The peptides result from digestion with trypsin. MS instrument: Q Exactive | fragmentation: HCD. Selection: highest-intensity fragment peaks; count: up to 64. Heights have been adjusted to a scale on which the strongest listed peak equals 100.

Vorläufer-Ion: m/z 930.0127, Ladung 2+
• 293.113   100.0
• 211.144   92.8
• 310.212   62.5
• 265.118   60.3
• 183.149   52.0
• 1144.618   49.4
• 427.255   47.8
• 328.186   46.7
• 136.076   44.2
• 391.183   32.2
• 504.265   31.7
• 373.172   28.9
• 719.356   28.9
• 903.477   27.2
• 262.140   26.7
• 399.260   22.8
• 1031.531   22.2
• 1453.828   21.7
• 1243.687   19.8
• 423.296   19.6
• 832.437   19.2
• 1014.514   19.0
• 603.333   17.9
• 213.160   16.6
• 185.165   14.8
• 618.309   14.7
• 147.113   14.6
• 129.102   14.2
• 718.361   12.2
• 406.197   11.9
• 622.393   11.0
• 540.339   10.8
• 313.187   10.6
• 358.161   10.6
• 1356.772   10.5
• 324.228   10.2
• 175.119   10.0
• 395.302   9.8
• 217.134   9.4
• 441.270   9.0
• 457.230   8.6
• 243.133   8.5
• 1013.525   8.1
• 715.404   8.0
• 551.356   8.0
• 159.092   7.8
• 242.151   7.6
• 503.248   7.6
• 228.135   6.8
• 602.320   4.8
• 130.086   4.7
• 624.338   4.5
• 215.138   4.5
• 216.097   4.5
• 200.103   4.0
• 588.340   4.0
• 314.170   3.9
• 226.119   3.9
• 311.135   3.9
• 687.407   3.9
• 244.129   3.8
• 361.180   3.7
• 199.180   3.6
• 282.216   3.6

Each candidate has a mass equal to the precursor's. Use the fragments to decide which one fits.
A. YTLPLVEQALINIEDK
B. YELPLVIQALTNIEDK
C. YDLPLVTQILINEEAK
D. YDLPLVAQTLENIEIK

Best fit: B
Matched fragment ions of the b and y series: 8 for A, 17 for B, 2 for C and 2 for D.

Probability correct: 99%
Interpreted peaks:
293.113: b(2)+
211.144: internal-LP
310.212: internal-PLV
265.118: a(2)+
183.149: internal-LP-CO
1144.618: y(10)+
136.076: imm Y
391.183: y(3)+
504.265: y(4)+
373.172: y(3)-H2O+
719.356: y(6)+
903.477: y(8)+
262.140: y(2)+
1031.531: y(9)+
1453.828: y(13)+
1243.687: y(11)+
423.296: internal-LPLV
832.437: y(7)+
1014.514: y(9)-NH3+
213.160: internal-LV
185.165: internal-LV-CO
618.309: y(5)+
147.113: y(1)+
129.102: y(1)-H2O+
406.197: b(3)+
622.393: internal-PLVIQA
313.187: internal-IQA
358.161: internal-IED
1356.772: y(12)+
324.228: internal-LPL
243.133: internal-EL
1013.525: y(9)-H2O+
715.404: b(6)+
551.356: internal-PLVIQ
242.151: internal-IQ
503.248: b(4)+
228.135: internal-NI
130.086: y(1)-NH3+
215.138: internal-LT
216.097: internal-TN
200.103: internal-QA
687.407: a(6)+
244.129: y(2)-H2O+